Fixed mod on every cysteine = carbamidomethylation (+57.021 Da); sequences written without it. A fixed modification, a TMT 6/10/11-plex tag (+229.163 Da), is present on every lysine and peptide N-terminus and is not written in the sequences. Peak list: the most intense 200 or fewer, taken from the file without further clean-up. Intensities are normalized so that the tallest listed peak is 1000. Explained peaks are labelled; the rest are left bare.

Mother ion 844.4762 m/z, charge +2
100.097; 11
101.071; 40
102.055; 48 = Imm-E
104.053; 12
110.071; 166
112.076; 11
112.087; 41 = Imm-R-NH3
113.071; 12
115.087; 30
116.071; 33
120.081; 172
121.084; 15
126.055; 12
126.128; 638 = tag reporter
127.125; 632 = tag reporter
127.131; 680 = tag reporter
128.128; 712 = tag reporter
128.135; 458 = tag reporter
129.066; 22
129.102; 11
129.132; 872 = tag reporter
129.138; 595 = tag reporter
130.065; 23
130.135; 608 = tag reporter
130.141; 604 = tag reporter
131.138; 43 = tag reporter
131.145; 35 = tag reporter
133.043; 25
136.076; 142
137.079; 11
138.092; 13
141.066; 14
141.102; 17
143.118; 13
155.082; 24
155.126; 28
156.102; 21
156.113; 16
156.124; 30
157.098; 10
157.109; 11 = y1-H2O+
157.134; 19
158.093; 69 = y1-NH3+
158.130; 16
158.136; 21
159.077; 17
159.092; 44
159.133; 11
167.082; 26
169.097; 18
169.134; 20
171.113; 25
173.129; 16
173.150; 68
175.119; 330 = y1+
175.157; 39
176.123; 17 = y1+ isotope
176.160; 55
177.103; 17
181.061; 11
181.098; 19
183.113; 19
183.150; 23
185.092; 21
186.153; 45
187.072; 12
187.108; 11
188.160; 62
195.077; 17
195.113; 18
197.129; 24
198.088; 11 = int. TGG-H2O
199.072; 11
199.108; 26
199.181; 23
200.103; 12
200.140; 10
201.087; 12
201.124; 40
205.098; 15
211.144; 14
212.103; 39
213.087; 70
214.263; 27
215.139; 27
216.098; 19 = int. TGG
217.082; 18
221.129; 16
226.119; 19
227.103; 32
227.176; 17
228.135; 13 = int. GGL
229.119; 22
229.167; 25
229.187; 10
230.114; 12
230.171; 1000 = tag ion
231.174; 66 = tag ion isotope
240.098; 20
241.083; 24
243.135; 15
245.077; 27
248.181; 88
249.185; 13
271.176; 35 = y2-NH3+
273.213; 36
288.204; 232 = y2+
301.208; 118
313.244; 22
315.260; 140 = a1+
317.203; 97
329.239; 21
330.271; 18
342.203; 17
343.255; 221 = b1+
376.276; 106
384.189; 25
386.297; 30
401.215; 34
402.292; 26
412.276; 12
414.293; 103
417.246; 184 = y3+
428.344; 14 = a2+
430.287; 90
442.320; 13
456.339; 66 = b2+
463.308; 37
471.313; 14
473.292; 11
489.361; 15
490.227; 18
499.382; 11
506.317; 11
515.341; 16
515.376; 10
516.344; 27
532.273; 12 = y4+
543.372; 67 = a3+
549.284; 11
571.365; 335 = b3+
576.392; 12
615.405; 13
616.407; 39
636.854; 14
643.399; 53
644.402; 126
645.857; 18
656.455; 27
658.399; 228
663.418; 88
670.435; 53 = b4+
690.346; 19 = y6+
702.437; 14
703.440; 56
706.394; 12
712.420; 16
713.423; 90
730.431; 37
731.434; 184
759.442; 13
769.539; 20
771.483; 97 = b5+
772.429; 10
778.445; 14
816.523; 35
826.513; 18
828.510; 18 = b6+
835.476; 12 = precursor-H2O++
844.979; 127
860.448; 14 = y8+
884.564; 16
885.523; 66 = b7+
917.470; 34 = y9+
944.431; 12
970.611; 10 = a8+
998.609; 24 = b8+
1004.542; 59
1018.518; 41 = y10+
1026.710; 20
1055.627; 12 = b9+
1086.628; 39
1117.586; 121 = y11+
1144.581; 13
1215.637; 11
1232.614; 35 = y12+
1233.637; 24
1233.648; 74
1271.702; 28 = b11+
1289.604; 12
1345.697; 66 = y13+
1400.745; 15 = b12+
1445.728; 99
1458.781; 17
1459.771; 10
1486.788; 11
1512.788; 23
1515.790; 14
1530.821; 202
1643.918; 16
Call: LLDVTGGLGTDELR
Estimated probability: 99%
Precursor mass error: +1.4 ppm | Intensity explained: 65% | Bond coverage: 13 of 13 | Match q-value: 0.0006 | Source protein: Ribosomal biogenesis protein LAS1L (LAS1L, Q9Y4W2) | Neutral mass: 1686.938 Da | Residues the ladder does not order: none

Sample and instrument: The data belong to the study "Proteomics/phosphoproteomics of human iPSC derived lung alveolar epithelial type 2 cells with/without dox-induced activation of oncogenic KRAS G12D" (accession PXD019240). The sample was prepared from Homo sapiens. Conditions of this sample: strain: iPSC line with NKX2-1 GFP and SFTPC tdTomato reporters; material: iPSC-derived alveolar epithelial type 2 cells; genotype: doxycycline-inducible KRAS G12D in AAVS1; extract: whole proteome; tmt mix: doxycycline vs vehicle. The digesting enzyme was trypsin. MS instrument: Q Exactive HF-X. Charge deconvolution was applied to those fragments whose charge was readable.